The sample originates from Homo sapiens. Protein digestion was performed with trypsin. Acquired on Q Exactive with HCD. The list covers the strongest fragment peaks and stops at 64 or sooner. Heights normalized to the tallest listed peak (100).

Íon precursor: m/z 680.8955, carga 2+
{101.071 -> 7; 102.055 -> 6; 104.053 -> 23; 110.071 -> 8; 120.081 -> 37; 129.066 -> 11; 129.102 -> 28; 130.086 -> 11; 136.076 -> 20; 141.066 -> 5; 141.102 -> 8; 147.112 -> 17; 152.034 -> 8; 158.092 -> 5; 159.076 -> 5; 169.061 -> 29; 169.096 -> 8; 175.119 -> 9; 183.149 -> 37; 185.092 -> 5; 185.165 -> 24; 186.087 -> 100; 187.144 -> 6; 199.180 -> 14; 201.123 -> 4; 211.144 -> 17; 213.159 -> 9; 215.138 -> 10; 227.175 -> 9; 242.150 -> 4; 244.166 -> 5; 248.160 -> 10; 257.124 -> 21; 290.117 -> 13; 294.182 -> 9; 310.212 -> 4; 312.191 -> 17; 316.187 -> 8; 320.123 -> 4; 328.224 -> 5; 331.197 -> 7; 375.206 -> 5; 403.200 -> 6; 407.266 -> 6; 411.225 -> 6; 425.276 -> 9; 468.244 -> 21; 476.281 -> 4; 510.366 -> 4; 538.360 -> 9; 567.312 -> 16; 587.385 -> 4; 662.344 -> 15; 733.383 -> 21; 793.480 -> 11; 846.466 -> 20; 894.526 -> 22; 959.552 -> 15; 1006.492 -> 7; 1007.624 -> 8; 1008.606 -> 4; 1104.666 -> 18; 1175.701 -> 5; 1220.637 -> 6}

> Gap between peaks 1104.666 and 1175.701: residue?
Difference 71.035, in line with alanine (A) (residue mass 71.037).

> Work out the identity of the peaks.
  147.112 y1 +K
  248.160 y2 +T
  411.225 y3 +Y
  468.244 y4 +G
  567.312 y5 +V
  793.480 y7 +LL
  894.526 y8 +T
  1104.666 y10 +PL
  1175.701 y11 +A
  186.087 b2 +GQ
  257.124 b3 +A
  129.102 y1-H2O
  130.086 y1-NH3
  169.061 b2-NH3
  158.092 a2
  294.182 int(PLT-H2O)
  310.212 int(LTL-H2O)
  312.191 int(PLT)
  328.224 int(LTL)
  425.276 int(PLTL)
  538.360 int(PLTLL)
  101.071 imm(Q)
  136.076 imm(Y)

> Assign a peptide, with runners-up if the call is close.
GQAPLTLLVGYTK
Confidence: 99%
Alternative assignments: none

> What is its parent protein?
Vitamin D-binding protein (GC, Q3MHN5, Bos taurus), residues 168 to 180.

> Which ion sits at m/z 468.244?
m/z 468.244, ion y4, the last 4 residues (GYTK), charge 1+.

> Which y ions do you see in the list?
y1, y2, y3, y4, y5, y7, y8, y10 and y11.